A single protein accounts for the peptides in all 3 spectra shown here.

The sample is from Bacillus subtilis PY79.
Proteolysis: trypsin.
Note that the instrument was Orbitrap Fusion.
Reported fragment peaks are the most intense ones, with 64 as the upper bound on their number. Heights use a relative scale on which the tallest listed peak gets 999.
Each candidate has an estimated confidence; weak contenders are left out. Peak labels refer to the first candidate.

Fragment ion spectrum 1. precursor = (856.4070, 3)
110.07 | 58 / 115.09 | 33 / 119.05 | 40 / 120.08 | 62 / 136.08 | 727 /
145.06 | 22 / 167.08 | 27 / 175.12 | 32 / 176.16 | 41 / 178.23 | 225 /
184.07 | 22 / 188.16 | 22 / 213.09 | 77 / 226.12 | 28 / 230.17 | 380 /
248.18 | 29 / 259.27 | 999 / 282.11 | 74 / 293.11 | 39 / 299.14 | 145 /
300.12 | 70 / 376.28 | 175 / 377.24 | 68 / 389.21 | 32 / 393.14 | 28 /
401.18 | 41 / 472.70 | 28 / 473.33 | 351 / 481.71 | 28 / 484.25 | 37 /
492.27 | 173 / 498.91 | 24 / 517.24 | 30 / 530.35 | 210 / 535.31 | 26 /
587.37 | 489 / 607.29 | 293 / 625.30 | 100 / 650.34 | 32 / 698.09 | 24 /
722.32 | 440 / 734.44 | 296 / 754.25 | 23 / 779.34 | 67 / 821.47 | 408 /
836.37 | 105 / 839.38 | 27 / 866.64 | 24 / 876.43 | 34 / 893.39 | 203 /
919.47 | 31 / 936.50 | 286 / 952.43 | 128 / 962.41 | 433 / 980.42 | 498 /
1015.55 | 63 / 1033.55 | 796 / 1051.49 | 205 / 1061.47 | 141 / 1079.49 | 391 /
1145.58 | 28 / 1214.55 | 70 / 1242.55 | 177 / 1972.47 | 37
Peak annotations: [(120.08, "Imm-F"), (136.08, "Imm-Y"), (145.06, "int(GS)"), (213.09, "int(PN[Deamidated])"), (230.17, "tag ion"), (282.11, "int(PN[Deamidated]S-H2O)"), (293.11, "int(YE)"), (300.12, "int(PN[Deamidated]S)"), (376.28, "y1+"), (377.24, "b1+"), (473.33, "y2+"), (492.27, "b2+"), (530.35, "y3+"), (587.37, "y4+"), (607.29, "b3+"), (722.32, "b4+"), (734.44, "y5+"), (779.34, "b5+"), (821.47, "y6+"), (836.37, "b6+"), (893.39, "b7+"), (919.47, "y7-NH3+"), (936.50, "y7+"), (952.43, "a8+"), (962.41, "b8-H2O+"), (980.42, "b8+"), (1015.55, "y8-H2O+"), (1033.55, "y8+"), (1051.49, "a9+"), (1061.47, "b9-H2O+"), (1079.49, "b9+"), (1145.58, "y9-NH3+"), (1214.55, "a10+"), (1242.55, "b10+")]
Potential peptides:
1) [TMT6plex]-FDDN[Deamidated]GGGSVYYEPN[Deamidated]SFGGPK[TMT6plex], 99%

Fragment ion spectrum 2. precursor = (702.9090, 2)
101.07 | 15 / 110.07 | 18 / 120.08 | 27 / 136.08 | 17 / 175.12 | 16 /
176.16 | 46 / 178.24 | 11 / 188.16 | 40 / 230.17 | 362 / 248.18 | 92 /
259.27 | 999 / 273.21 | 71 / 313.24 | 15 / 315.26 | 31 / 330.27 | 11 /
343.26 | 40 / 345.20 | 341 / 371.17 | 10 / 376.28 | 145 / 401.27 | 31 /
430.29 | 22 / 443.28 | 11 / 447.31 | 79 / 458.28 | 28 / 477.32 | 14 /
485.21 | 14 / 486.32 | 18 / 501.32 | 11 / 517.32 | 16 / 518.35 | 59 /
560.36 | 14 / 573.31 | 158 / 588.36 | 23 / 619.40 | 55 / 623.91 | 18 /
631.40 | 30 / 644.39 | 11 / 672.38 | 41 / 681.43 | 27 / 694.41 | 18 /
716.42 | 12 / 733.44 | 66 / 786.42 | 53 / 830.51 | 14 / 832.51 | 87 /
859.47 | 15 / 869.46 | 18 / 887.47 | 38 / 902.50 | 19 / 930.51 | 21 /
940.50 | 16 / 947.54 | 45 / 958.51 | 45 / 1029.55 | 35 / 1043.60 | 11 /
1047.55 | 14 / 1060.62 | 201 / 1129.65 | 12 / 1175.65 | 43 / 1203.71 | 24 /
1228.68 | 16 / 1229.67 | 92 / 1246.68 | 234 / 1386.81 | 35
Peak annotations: [(230.17, "tag ion"), (345.20, "b1+"), (376.28, "y1+"), (430.29, "a2+"), (447.31, "y2+"), (458.28, "b2+"), (501.32, "y3-NH3+"), (518.35, "y3+"), (573.31, "b3+"), (619.40, "y4+"), (644.39, "a4+"), (672.38, "b4+"), (716.42, "y5-NH3+"), (733.44, "y5+"), (786.42, "b5+"), (832.51, "y6+"), (859.47, "a6+"), (869.46, "b6-H2O+"), (887.47, "b6+"), (930.51, "y7-NH3+"), (940.50, "b7-H2O+"), (947.54, "y7+"), (958.51, "b7+"), (1029.55, "b8+"), (1043.60, "y8-NH3+"), (1060.62, "y8+")]
Potential peptides:
1) [TMT6plex]-N[Deamidated]LDVNTAAK[TMT6plex], 99%

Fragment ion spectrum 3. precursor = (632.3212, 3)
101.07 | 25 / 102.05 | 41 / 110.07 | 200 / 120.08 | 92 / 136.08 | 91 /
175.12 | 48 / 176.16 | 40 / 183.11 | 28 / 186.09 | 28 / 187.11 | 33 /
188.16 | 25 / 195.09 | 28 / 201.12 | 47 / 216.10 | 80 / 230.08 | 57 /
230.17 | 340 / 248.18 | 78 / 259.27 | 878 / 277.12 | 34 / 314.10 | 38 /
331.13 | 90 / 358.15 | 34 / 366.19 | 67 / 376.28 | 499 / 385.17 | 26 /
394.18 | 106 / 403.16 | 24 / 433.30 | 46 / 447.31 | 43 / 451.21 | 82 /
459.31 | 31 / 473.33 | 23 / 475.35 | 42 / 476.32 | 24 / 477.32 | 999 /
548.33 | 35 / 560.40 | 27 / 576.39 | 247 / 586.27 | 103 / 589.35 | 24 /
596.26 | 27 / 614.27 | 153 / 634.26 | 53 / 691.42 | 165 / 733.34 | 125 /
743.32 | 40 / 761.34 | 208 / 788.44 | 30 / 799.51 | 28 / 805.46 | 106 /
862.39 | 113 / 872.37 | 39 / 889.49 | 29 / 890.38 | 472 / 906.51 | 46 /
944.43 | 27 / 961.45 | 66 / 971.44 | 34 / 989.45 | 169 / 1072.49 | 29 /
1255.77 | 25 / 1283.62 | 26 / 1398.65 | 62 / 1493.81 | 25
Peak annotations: [(101.07, "a2+"), (102.05, "Imm-E"), (110.07, "Imm-H"), (120.08, "Imm-F"), (136.08, "Imm-Y"), (183.11, "int(VT-H2O)"), (186.09, "b3+"), (195.09, "int(HG)"), (201.12, "int(VT)"), (216.10, "int(TN)"), (230.08, "int(ND)"), (230.17, "tag ion"), (277.12, "int(FE)"), (331.13, "int(TND)"), (358.15, "int(HGY)"), (366.19, "a5+"), (376.28, "y1+"), (394.18, "b5+"), (451.21, "b6+"), (459.31, "y2-H2O+"), (477.32, "y2+"), (576.39, "y3+"), (586.27, "a7+"), (596.26, "b7-H2O+"), (614.27, "b7+"), (691.42, "y4+"), (733.34, "a8+"), (743.32, "b8-H2O+"), (761.34, "b8+"), (788.44, "y5-NH3+"), (805.46, "y5+"), (862.39, "a9+"), (872.37, "b9-H2O+"), (889.49, "y6-NH3+"), (890.38, "b9+"), (906.51, "y6+"), (961.45, "a10+"), (971.44, "b10-H2O+"), (989.45, "b10+"), (1072.49, "b11-H2O+")]
Potential peptides:
1) GAGAHGYFEVTNDVTK[TMT6plex], 99%

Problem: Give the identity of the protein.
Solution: Vegetative catalase (katA, P26901).

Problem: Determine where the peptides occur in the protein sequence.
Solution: GAGAHGYFEVTNDVTK (57-72), NLDVNTAAK (223-231), FDDNGGGSVYYEPNSFGGPK (372-391).

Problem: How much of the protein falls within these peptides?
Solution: They cover 45 of 483 residues (9%).